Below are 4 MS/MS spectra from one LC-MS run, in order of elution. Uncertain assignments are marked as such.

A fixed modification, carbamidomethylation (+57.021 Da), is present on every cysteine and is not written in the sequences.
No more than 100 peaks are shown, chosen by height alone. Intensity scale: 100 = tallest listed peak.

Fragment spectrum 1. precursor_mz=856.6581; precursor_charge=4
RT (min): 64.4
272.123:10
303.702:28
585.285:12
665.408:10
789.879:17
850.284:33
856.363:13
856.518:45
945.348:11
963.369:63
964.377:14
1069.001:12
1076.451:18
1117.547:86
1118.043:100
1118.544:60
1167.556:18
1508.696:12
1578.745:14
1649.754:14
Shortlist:
- NQEM[+15.9949]SDELILPSSAELAASSDSNIEKKNEEK with an M+1 precursor: 60%
Peaks accounted for: 1578.745: y14; 789.879: y14++; 1069.001: y20++; 1117.547: y21++; 850.284: b7; 963.369: b8; 1076.451: b9; 945.348: b8-H2O; 272.123: internal PSS; 585.285: internal PSSAEL; 964.377: b8 isotope; 1118.043: y21++ isotope; 1118.544: y21++ 2nd isotope

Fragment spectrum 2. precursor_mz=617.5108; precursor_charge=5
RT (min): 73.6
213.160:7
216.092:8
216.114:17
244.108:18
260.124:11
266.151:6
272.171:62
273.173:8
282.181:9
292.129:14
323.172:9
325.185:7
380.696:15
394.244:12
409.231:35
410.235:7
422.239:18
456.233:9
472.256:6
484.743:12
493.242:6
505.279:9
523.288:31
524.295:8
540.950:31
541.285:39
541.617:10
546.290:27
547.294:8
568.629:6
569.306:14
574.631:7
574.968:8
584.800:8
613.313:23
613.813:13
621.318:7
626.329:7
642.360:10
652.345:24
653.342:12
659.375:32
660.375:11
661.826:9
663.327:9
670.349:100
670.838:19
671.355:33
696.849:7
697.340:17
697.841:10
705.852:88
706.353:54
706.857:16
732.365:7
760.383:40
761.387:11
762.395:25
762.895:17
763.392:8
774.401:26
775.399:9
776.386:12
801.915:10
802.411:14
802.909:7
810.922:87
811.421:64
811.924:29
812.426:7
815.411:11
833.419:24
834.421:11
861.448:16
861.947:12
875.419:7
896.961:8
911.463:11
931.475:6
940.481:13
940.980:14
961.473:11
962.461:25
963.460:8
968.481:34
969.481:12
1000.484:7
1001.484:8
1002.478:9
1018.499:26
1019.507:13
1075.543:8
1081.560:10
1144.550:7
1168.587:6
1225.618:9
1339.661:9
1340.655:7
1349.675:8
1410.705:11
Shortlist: unassigned

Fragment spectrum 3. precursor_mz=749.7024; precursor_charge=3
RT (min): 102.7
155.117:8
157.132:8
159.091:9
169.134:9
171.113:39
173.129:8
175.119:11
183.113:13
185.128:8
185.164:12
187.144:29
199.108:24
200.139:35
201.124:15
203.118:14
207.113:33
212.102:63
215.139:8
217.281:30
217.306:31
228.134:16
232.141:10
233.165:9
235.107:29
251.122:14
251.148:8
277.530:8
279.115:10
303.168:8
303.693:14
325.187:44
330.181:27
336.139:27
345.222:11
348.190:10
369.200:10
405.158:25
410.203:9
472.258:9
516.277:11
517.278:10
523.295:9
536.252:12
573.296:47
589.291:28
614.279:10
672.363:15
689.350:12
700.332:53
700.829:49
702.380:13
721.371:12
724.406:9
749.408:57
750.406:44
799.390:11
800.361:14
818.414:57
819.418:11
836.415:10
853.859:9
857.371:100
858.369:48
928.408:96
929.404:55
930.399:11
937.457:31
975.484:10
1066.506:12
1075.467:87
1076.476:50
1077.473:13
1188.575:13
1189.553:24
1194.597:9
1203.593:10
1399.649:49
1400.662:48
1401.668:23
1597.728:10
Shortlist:
- ISFMGLPTPNLFAGGENMHGR with an M+1 precursor: 99%
Order taken from the database: I1-S2, M4-G5, P7-T8, P9-N10, G15-E16, N17-M18
Peaks accounted for: 175.119: y1; 232.141: y2; 369.200: y3; 614.279: y5; 800.361: y7; 857.371: y8; 928.408: y9; 1075.467: y10; 1188.575: y11; 1399.649: y13; 700.332: y13++; 1597.728: y15; 799.390: y15++; 201.124: b2; 348.190: b3; 536.252: b5; 183.113: b2-H2O; 330.181: b3-H2O; 173.129: a2; 325.187: internal PNL; 336.139: internal FMG; 410.203: internal PTPN; 472.258: internal PNLF; 700.829: y13++ isotope; 858.369: y8 isotope; 929.404: y9 isotope; 930.399: y9 2nd isotope; 1076.476: y10 isotope; 1077.473: y10 2nd isotope; 1400.662: y13 isotope; 1401.668: y13 2nd isotope

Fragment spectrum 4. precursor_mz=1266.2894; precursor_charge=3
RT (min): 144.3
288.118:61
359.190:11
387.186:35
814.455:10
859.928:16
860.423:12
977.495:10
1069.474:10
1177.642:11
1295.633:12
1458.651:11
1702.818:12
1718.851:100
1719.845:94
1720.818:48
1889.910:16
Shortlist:
- TGEVINWN[+0.9840]GYQLVVAMMGIPNTNDNHIYLLYNK with an M+1 precursor: 40%
- TGEVIN[+0.9840]WNGYQLVVAMMGIPNTNDNHIYLLYNK with an M+1 precursor: 10%
- TGEVINWNGYQLVVAMMGIPNTNDNHIYLLYNK with an M+2 precursor: 5%
The 1 Da shift has two readings: isotope or deamidation.
Peaks accounted for, assuming the first: 1177.642: y9; 1718.851: y14; 859.928: y14++; 288.118: b3; 387.186: b4; 1889.910: b17-H2O; 359.190: a4; 860.423: y14++ isotope; 1719.845: y14 isotope

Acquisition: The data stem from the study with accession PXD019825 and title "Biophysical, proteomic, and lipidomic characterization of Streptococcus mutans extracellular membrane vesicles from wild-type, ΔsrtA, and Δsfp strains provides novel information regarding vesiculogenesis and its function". Material from Streptococcus mutans serotype C was analysed. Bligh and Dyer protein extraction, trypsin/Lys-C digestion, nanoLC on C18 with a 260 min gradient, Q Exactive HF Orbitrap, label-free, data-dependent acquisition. The sample: material: cytoplasmic membrane; medium: Terleckyj defined medium; genotype: srtA deletion. The proteins were cleaved with trypsin. Measurements were performed with Q Exactive HF as the instrument.